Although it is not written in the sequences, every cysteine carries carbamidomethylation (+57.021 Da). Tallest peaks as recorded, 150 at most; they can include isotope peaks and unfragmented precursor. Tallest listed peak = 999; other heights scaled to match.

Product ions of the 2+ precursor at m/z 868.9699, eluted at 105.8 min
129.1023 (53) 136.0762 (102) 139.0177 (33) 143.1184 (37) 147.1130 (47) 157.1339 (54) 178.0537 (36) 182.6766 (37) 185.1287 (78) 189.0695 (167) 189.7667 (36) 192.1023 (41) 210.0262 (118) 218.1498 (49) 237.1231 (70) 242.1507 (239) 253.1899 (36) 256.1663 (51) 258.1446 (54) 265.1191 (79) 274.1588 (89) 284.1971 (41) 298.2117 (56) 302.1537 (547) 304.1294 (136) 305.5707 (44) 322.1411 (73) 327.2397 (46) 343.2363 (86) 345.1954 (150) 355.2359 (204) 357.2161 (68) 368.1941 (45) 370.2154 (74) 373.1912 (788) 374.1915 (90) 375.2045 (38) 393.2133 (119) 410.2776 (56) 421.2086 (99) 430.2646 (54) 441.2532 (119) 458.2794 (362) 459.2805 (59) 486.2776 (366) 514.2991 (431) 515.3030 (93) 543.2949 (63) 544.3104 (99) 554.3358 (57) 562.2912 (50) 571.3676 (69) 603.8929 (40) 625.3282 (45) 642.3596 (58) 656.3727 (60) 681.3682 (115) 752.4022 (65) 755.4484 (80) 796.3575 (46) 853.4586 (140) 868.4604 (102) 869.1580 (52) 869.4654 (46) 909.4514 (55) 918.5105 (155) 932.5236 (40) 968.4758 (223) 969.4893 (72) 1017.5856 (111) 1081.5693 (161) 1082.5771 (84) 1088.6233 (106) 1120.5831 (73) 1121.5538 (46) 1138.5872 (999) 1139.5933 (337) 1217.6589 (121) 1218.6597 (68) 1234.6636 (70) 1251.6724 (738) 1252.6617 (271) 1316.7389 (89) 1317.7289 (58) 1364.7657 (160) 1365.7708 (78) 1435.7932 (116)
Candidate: MGIAIIGIDTAHNSPVK
Est. probability: 99%
Modifications: none; Matched intensity: 64%; Bond coverage: 14 of 16; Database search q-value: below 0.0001; Protein: Ribosomal protein L11, putative (LtaPh_2722900, A0A640KJI4); Species: Leishmania tarentolae; Observed mass: 1735.925 Da
Assignments:
y11	1138.5872
b4	373.1912
y12	1251.6724
b3	302.1537
b5	486.2776
a5	458.2794
y11 iso1	1139.5933
internal-GIA	242.1507
y9	968.4758
internal-GIAI	355.2359
b2	189.0695
y10	1081.5693
y13	1364.7657
a4	345.1954
y8	853.4586
y14	1435.7932
y6	681.3682
y5	544.3104
b4 iso1	374.1915
a3	274.1588
y3	343.2363
y10 iso1	1082.5771
internal-IA	185.1287
y13 iso1	1365.7708
y11-H2O	1120.5831
y12-NH3	1234.6636
y7	752.4022
b7	656.3727
a5 iso1	459.2805
internal-IAI	298.2117
y4	430.2646
internal-IA-CO	157.1339
y1-H2O	129.1023
y1	147.1130
y11-NH3	1121.5538
internal-IIG	284.1971
Probable co-eluting peptide: YTGVVEAVYLQPGAAAK [z=2] - y2 218.1498, b2 265.1191, b3 322.1411, b4 421.2086, y6 514.2991, y7 642.3596, y9 918.5105, y12 1217.6589

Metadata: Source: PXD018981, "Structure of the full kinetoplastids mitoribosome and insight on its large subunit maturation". Organisms in this study: Leishmania tarentolae and Trypanosoma cruzi cruzi. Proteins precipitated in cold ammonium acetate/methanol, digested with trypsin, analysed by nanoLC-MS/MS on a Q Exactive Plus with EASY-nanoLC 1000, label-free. The digestion used trypsin.